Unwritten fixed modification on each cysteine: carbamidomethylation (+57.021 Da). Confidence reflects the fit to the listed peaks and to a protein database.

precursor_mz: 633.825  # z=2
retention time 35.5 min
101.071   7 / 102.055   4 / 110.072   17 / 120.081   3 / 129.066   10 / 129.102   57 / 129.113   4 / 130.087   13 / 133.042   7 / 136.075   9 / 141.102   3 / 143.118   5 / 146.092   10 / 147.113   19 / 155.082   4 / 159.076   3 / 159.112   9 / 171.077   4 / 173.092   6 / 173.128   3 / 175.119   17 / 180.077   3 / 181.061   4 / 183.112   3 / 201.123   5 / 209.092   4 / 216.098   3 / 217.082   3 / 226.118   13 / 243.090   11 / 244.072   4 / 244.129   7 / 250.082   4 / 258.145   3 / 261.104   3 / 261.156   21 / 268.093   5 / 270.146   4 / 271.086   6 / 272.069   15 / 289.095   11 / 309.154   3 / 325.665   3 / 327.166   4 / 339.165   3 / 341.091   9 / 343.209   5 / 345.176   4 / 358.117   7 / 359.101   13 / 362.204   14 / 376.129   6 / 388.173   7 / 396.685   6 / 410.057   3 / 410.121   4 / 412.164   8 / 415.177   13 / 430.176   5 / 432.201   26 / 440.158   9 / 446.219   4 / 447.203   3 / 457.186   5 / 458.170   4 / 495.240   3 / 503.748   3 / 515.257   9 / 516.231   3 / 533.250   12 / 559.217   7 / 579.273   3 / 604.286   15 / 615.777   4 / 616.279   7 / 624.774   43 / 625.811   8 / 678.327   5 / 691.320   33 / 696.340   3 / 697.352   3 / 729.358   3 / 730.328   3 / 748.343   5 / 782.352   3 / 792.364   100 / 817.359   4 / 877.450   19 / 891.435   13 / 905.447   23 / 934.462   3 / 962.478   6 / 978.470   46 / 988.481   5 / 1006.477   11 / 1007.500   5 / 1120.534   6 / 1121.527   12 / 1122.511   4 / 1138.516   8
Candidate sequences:
* SVRGDYNITNK: 0.99
Bonds covered: 7 of 10 | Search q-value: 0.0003 | Stretches of unproven order: S1-R3, G4-D5
Assignments: y1-H2O 129.102, imm(R) 129.113, y1-NH3 130.087, imm(Y) 136.075, y1 147.113, a2 159.112, y2-NH3 244.129, y2 261.156, b3 343.209, y3-NH3 345.176, y3 362.204, b7-NH3++ 388.173, b7++ 396.685, b9-NH3++ 495.240, b9++ 503.748, b5 515.257, b6 678.327, b7 792.364, a8 877.450, b8 905.447, b9-H2O 988.481, b10 1120.534

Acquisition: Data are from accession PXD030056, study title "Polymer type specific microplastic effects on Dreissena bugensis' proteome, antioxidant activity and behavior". The sample analysed here came from Dreissena rostriformis bugensis. The sample: material: digestive gland. Cleaved with trypsin. Mass spectrometer: Q Exactive HF-X.